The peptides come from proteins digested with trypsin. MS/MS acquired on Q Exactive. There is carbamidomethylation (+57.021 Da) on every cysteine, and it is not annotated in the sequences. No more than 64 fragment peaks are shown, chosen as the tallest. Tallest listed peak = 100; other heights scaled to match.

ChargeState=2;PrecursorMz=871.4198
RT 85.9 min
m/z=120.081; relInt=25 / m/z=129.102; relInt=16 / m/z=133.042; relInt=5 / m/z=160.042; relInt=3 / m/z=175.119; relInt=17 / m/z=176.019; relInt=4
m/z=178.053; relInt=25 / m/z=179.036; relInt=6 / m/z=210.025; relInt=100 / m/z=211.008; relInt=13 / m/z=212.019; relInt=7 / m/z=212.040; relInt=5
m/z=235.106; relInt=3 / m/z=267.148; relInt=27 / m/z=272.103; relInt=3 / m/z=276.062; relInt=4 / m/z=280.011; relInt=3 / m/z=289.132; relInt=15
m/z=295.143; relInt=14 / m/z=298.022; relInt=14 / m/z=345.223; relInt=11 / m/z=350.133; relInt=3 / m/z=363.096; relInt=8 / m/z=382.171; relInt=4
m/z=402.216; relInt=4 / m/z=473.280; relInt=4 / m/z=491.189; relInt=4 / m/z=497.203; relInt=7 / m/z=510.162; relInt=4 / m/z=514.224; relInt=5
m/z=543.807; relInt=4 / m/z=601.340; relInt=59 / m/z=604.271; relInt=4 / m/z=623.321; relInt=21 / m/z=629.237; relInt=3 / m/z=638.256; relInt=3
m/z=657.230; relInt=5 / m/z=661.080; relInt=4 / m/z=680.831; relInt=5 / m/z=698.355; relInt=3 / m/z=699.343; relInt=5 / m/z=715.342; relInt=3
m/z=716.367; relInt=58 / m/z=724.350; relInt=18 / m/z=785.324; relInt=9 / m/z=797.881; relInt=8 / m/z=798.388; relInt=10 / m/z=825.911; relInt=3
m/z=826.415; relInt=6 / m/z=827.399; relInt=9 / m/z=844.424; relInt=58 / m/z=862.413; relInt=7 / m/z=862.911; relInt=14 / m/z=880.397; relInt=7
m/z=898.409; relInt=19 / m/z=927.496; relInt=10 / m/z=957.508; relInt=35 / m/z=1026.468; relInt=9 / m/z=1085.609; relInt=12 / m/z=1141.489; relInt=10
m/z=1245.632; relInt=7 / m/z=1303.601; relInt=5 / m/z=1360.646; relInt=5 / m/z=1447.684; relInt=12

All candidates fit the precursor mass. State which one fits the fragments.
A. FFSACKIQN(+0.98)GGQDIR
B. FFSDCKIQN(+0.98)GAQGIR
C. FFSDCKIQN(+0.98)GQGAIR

B, which is FFSDCKIQN(+0.98)GAQGIR. Matches among the b and y ions: 8 for A, 23 for B and 21 for C.

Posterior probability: 99%
Ions assigned:
imm F: 120.081
imm C(cam): 133.042
y1+: 175.119
int FS: 235.106
a2+: 267.148
int DC: 276.062
int CK: 289.132
b2+: 295.143
y3+: 345.223
int FSD: 350.133
int SDC: 363.096
b3+: 382.171
int CKI: 402.216
y4+: 473.280
int SDCK: 491.189
b4+: 497.203
int FSDC: 510.162
y6+: 601.340
y11++: 623.321
a5+: 629.237
b5+: 657.230
y12++: 680.831
y7-NH3+: 699.343
y13-H2O++: 715.342
y7+: 716.367
y13++: 724.350
b6+: 785.324
y14++: 797.881
y14++ isotope: 798.388
y8-NH3+: 827.399
y8+: 844.424
parent-H2O++: 862.413
parent-NH3++: 862.911
b7-H2O+: 880.397
b7+: 898.409
y9+: 957.508
b8+: 1026.468
y10+: 1085.609
b9+: 1141.489
y11+: 1245.632
y12+: 1360.646
y13+: 1447.684